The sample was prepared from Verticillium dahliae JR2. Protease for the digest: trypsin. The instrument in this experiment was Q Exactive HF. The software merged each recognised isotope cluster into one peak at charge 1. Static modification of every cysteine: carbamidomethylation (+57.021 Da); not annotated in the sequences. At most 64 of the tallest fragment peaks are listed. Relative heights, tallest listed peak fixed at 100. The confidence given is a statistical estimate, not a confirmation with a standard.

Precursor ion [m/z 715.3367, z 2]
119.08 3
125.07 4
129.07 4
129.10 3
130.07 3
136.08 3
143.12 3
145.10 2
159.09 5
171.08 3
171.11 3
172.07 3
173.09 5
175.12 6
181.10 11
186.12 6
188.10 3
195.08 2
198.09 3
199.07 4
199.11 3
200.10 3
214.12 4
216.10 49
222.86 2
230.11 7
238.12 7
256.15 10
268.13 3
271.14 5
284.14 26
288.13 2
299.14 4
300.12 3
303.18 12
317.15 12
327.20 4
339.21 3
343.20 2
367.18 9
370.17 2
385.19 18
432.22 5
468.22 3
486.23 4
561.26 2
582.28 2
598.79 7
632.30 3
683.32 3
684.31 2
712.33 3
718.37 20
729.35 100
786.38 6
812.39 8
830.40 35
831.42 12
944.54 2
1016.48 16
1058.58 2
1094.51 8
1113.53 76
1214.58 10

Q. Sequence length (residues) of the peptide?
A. Length: 12 residues.

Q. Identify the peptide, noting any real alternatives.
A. TNTPWTPAEEQR
ID confidence: firm, 99%

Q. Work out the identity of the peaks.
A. 159.09 [W immonium]; 171.11 [int(TP-CO)]; 175.12 [y(1)]; 181.10 [int(TP-H2O)]; 188.10 [a(2)]; 198.09 [b(2)-H2O]; 199.07 [b(2)-NH3]; 199.11 [int(TP)]; 216.10 [b(2)]; 256.15 [int(PW-CO)]; 284.14 [int(PW)]; 288.13 [int(WT)]; 299.14 [b(3)-H2O]; 300.12 [b(3)-NH3]; 303.18 [y(2)]; 317.15 [b(3)]; 367.18 [int(TPW-H2O)]; 385.19 [int(TPW)]; 432.22 [y(3)]; 486.23 [int(TPWT)]; 561.26 [y(4)]; 598.79 [y(10)-H2O++]; 632.30 [y(5)]; 683.32 [b(6)-H2O]; 712.33 [y(6)-NH3]; 729.35 [y(6)]; 812.39 [y(7)-H2O]; 830.40 [y(7)]; 1016.48 [y(8)]; 1113.53 [y(9)]; 1214.58 [y(10)]

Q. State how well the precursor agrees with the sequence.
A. The calculated m/z is 715.3390, so the error is -3.2 ppm.

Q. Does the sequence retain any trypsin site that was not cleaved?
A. No, none.

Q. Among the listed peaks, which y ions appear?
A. y1, y2, y3, y4, y5, y6, y7, y8, y9 and y10.